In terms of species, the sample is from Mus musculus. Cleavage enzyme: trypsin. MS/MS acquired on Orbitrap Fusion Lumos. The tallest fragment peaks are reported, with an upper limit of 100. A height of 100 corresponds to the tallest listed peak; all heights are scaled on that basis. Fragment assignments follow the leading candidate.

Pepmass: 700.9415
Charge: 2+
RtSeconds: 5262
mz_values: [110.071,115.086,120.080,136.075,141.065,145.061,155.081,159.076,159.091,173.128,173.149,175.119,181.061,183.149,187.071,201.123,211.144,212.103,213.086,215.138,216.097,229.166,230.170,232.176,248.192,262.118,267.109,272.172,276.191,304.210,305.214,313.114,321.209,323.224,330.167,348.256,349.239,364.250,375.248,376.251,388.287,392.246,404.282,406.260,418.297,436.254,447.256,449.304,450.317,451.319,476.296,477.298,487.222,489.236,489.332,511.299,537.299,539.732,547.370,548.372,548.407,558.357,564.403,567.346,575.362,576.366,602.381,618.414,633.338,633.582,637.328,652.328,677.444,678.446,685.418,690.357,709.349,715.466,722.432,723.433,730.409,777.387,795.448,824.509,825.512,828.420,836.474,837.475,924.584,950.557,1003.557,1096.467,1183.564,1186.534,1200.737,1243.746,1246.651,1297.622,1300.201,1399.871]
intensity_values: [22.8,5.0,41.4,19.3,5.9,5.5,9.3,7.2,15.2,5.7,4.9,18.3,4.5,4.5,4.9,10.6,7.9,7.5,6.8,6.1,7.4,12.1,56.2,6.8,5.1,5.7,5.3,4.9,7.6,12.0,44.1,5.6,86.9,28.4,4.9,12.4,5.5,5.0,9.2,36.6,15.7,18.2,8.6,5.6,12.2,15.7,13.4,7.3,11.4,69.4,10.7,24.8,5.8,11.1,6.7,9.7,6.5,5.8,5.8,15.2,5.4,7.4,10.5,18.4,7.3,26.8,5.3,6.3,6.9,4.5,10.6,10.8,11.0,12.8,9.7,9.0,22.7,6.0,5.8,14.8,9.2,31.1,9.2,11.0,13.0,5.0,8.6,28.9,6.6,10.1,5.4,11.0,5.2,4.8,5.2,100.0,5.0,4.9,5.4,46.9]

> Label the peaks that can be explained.
ion	m/z
y1 +K[+304.2071]	451.319
y2 +L	564.403
y3 +N	678.446
y4 +F	825.512
y5 +V	924.584
b1 +[+304.2071]-A	376.251
b2 +T	477.298
b3 +V	576.366
b4 +F	723.433
b5 +N	837.475
b6 +L	950.557
y2-NH3	547.370
b3-H2O	558.357
a1	348.256
a2	449.304
a3	548.372
F immonium	120.080
tag ion	305.214

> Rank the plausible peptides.
[+304.2071]-ATVFNLK[+304.2071] [very high]

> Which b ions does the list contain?
b1, b2, b3, b4, b5 and b6.

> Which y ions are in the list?
y1, y2, y3, y4 and y5.